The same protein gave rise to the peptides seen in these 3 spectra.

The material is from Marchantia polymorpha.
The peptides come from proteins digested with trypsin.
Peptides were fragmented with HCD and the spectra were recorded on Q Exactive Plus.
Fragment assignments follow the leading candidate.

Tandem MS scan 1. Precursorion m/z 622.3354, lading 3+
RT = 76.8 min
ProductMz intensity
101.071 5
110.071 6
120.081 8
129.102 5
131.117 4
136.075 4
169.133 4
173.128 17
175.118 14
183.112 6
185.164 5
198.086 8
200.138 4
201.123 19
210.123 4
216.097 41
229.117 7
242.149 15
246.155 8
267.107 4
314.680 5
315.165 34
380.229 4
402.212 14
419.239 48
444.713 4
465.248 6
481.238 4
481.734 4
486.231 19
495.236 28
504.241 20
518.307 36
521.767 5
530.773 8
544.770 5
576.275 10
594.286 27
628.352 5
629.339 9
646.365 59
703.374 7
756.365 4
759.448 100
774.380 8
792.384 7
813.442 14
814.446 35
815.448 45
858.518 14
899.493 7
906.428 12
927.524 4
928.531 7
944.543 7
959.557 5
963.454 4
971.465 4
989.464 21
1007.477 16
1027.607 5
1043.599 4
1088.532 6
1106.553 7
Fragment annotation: {"175.118": "y1+ +R", "419.239": "y3+ +PF", "210.123": "y3++", "518.307": "y4+ +V", "646.365": "y5+ +Q", "759.448": "y6+ +L", "380.229": "y6++", "858.518": "y7+ +V", "959.557": "y8+ +T", "229.117": "b2+ +EV", "465.248": "b4+ +VH", "594.286": "b5+ +E", "792.384": "b7+ +PT", "906.428": "b8+ +N", "1007.477": "b9+ +T", "504.241": "b9++", "1106.553": "b10+ +V", "402.212": "y3-NH3+", "629.339": "y5-NH3+", "576.275": "b5-H2O+", "774.380": "b7-H2O+", "444.713": "b8-H2O++", "989.464": "b9-H2O+", "495.236": "b9-H2O++", "1088.532": "b10-H2O+", "544.770": "b10-H2O++", "201.123": "a2+", "198.086": "internal-TN-H2O", "216.097": "internal-TN", "242.149": "internal-LQ", "267.107": "internal-HE", "315.165": "internal-NTV", "101.071": "immonium Q", "110.071": "immonium H", "120.081": "immonium F"}
Interpretation: EVVHEPTNTVLQVPFR (prob. 99%)

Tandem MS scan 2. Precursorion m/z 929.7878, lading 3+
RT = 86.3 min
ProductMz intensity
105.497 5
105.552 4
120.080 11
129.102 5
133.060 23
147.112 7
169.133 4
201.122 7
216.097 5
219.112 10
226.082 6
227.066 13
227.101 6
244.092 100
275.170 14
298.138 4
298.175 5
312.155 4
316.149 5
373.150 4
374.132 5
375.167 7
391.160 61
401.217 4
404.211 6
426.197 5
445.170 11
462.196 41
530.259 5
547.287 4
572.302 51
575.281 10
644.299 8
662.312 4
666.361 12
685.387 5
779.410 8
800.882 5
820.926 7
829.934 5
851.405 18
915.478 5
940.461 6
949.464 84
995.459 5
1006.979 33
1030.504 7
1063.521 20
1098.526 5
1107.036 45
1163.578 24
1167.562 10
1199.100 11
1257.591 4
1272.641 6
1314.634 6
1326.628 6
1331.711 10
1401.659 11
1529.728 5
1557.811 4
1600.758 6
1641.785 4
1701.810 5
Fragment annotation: {"147.112": "y1+ +K", "275.170": "y3+ +GA", "404.211": "y4+ +E", "572.302": "y6+ +PA", "685.387": "y7+ +L", "915.478": "y9+ +ET", "1030.504": "y10+ +D", "1167.562": "y11+ +H", "1314.634": "y12+ +F", "1401.659": "y13+ +S", "1529.728": "y14+ +Q", "1600.758": "y15+ +A", "800.882": "y15++", "1701.810": "y16+ +T", "851.405": "y16++", "949.464": "y18++ +PV", "1006.979": "y19++ +D", "1063.521": "y20++ +L", "1107.036": "y21++ +S", "1163.578": "y22++ +L", "1199.100": "y23++ +A", "1272.641": "y24++ +F", "244.092": "b2+ +DQ", "391.160": "b3+ +F", "462.196": "b4+ +A", "575.281": "b5+ +L", "662.312": "b6+ +S", "129.102": "y1-H2O+", "201.122": "y2-NH3+", "940.461": "y18-H2O++", "1098.526": "y21-NH3++", "226.082": "b2-H2O+", "227.066": "b2-NH3+", "373.150": "b3-H2O+", "374.132": "b3-NH3+", "445.170": "b4-NH3+", "644.299": "b6-H2O+", "216.097": "a2+", "547.287": "a5+", "219.112": "internal-FA", "298.138": "internal-PAE", "298.175": "internal-PVT", "312.155": "internal-DPV", "316.149": "internal-SLD", "426.197": "internal-PAEGA", "120.080": "immonium F"}
Interpretation: DQFALSLDPVTAQSFHDETLPAEGAK (prob. 99%)

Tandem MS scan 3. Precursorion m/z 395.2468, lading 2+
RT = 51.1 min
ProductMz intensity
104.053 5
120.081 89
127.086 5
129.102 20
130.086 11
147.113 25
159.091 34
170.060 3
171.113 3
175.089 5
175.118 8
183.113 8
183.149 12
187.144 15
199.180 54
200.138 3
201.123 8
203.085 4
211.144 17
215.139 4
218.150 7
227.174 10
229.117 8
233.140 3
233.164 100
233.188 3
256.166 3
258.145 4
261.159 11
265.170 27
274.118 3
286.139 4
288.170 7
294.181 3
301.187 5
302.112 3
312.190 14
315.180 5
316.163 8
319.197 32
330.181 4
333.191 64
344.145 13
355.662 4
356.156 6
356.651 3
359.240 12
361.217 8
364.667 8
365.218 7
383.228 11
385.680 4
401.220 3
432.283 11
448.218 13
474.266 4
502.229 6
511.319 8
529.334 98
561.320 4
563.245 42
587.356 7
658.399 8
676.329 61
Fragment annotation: {"147.113": "y1+ +K", "218.150": "y2+ +A", "319.197": "y3+ +T", "432.283": "y4+ +L", "529.334": "y5+ +P", "265.170": "y5++", "261.159": "b2+ +FI", "129.102": "y1-H2O+", "130.086": "y1-NH3+", "200.138": "y2-H2O+", "201.123": "y2-NH3+", "301.187": "y3-H2O+", "511.319": "y5-H2O+", "256.166": "y5-H2O++", "233.164": "a2+", "183.149": "internal-IP-CO", "187.144": "internal-LT-CO", "211.144": "internal-IP", "215.139": "internal-LT", "294.181": "internal-PLT-H2O", "312.190": "internal-PLT", "383.228": "internal-PLTA", "120.081": "immonium F"}
Interpretation: FIPLTAK (prob. 95%)

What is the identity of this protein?
ThiC-associated domain-containing protein (AXG93_1278s1140, A0A176WS42).

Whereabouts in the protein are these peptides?
EVVHEPTNTVLQVPFR (102-117), FIPLTAK (330-336), DQFALSLDPVTAQSFHDETLPAEGAK (541-566).

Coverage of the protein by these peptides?
Coverage: 49 of 651 residues, 8%.